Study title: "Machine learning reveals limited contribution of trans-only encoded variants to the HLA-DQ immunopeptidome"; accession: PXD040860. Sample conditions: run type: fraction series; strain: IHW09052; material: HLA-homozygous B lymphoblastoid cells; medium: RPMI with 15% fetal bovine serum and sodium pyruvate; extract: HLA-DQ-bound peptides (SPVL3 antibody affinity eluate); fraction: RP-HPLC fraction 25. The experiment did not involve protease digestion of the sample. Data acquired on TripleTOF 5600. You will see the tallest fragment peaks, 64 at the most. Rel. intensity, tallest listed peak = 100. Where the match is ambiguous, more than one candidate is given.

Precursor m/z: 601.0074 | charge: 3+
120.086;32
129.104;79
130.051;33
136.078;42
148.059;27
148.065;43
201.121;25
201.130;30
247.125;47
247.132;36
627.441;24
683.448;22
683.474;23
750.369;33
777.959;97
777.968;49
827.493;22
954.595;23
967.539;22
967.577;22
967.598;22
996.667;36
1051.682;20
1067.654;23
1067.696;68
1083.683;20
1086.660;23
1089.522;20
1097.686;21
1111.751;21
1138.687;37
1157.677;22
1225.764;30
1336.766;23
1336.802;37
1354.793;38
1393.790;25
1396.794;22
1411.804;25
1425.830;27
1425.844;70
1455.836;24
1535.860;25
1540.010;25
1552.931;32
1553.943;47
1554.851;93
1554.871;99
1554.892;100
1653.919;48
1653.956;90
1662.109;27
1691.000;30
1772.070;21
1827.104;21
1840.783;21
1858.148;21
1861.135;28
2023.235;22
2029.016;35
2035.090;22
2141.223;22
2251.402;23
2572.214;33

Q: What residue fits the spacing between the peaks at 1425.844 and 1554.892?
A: Subtraction gives 129.048, which matches the residue mass of glutamate (E) (129.043).

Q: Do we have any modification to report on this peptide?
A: Negative.

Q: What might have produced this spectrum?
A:
- SVRKIVSLLAASEAEVE, 0.99

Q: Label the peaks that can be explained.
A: 148.06 = y1, 247.13 = y2, 683.45 = b6, 996.67 = b9, 1067.70 = b10, 1138.69 = b11, 1225.76 = b12, 1354.79 = b13, 1425.84 = b14, 1554.89 = b15, 777.96 = b15²⁺, 1653.96 = b16, 827.49 = b16²⁺, 130.05 = y1-H2O, 1336.80 = b13-H2O

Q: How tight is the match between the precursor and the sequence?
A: theoretical_mz=601.0070; error=+0.6 ppm.